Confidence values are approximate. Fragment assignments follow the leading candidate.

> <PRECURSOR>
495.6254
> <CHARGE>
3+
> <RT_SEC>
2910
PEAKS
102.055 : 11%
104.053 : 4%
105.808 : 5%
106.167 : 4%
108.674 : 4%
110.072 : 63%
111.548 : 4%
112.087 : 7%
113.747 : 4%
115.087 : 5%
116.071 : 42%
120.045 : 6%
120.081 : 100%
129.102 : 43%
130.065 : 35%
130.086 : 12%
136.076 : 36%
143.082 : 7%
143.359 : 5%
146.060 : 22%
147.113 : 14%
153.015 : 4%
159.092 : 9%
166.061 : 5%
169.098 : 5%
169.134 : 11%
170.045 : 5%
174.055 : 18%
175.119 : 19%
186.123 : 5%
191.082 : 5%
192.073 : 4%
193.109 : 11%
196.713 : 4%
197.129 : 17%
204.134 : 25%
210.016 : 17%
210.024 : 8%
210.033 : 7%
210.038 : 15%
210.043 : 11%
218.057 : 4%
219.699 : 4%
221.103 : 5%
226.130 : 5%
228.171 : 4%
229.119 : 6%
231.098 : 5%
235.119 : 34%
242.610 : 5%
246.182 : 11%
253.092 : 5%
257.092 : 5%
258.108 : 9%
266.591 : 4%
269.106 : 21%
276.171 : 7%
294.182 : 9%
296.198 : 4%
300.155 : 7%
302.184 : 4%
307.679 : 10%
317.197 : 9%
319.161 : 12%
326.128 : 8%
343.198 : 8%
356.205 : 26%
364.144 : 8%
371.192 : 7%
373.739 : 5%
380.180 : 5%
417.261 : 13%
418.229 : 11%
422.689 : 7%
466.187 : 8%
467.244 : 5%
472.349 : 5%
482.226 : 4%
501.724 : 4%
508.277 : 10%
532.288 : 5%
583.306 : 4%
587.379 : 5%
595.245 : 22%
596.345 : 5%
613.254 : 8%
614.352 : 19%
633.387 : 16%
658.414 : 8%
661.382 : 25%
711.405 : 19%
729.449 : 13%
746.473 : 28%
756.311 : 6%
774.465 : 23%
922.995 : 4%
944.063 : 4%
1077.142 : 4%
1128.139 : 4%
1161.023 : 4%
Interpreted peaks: 147.113 is y1+ +K, 204.134 is y2+ +G, 319.161 is y3+ +D, 418.229 is y4+ +V, 614.352 is y6+ +PV, 307.679 is y6++, 711.405 is y7+ +P, 356.205 is y7++, 417.261 is b3+ +LFR, 661.382 is b5+ +PF, 774.465 is b6+ +I, 129.102 is y1-H2O+, 130.086 is y1-NH3+, 186.123 is y2-H2O+, 596.345 is y6-H2O+, 633.387 is a5+, 746.473 is a6+, 294.182 is int. PPV, 296.198 is int. PVV, 371.192 is int. VVDG, 508.277 is int. PPVVD, 112.087 is imm(R-NH3), 120.081 is imm(F)
Peptide: LFRPFIPPVVDGK (firm, 99%)
Mods: none
Molecular formula: C73H113N17O16
Monoisotopic mass: 1483.8551 Da
Error: -0.5 ppm
Share of listed intensity explained: 37%
Bonds covered: 8 of 12
Protein: Constitutive ornithine decarboxylase (speC, P21169)
Species: Escherichia coli
Observed mass: 1483.854 Da
Stretches of unproven order: L1-R3, P4-F5, P8-V9

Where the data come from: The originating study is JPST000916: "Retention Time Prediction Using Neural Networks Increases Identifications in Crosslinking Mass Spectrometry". Sample from Escherichia coli. Conditions of this sample: strain: K-12 BW25113; material: cell lysate (soluble high molecular weight proteome); treatment: crosslinked with disuccinimidyl suberate; extract: SEC fractions pooled, SCX and hSAX fractionation; fraction: SCX 18, hSAX 10. Peptides were produced with trypsin as the protease. Mass spectrometer: Q Exactive.